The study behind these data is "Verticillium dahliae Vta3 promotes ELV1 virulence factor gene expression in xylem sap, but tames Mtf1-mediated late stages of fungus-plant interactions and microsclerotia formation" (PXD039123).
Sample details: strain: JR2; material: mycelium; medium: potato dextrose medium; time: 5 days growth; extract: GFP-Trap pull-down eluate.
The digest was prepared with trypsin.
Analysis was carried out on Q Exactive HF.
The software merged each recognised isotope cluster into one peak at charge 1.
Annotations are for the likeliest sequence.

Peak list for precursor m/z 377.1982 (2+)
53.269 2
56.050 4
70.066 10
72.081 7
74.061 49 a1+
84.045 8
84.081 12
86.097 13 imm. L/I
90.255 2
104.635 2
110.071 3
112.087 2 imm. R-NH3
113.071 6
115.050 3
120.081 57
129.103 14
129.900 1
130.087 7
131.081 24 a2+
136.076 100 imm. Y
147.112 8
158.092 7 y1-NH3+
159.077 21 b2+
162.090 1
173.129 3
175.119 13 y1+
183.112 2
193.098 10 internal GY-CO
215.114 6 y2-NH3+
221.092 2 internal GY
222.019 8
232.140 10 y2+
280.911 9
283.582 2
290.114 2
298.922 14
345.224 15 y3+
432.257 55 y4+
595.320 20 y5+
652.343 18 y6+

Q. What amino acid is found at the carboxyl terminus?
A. Arginine, i.e. R.

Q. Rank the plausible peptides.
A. TGYSLGR
Probability: 99%

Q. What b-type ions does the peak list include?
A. b2.

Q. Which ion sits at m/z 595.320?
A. m/z 595.320: y5+, the last 5 residues (YSLGR), charge 1+.

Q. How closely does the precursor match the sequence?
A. The theoretical m/z is 377.1981, which gives an error of +0.2 ppm.